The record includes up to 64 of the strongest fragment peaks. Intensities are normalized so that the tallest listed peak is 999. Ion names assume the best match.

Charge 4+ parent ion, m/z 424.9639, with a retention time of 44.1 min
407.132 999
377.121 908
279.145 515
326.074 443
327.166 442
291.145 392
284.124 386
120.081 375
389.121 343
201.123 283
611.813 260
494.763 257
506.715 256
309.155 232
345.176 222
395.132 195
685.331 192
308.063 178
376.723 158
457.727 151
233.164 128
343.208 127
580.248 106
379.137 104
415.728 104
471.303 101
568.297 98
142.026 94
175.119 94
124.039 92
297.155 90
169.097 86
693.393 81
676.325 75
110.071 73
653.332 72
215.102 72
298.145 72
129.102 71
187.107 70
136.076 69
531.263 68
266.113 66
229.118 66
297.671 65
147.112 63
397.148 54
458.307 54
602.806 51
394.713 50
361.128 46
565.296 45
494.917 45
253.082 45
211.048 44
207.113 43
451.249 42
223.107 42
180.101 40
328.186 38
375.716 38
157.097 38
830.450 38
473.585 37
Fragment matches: y1 +K 147.11 | y5 565.30 | y6 +K 693.39 | y7 +H 830.45 | y7++ 415.73 | y8++ +A 451.25 | y9++ +S 494.76 | y10++ +F 568.30 | y11++ +S 611.81 | y12++ +M[Oxidation] 685.33 | y13+++ +L 494.92 | b2 +VD 215.10 | b3 +L 328.19 | y1-H2O 129.10 | y11-H2O++ 602.81 | y12-CH4SO++ 653.33 | y12-H2O++ 676.33 | a2 187.11 | imm. H 110.07 | imm. F 120.08 | imm. Y 136.08
Rank 1: VDLM[Oxidation]SFSAHKTYGPK (0.99)
Formula: C76H117N19O23S
Share of listed intensity explained: 22%
Bond coverage: 10 of 14
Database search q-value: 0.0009

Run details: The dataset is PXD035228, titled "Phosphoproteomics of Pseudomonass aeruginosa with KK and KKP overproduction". The sample originates from Pseudomonas aeruginosa PAO1. Recorded for this sample: strain: PAO1; genotype: overexpression of pfkA-pfkB-pfpC (KKP) from pHERD20T; treatment: L-arabinose induction; medium: LB with ampicillin. The digestion used trypsin. Mass spectrometer: Q Exactive HF. Fragmentation method: HCD.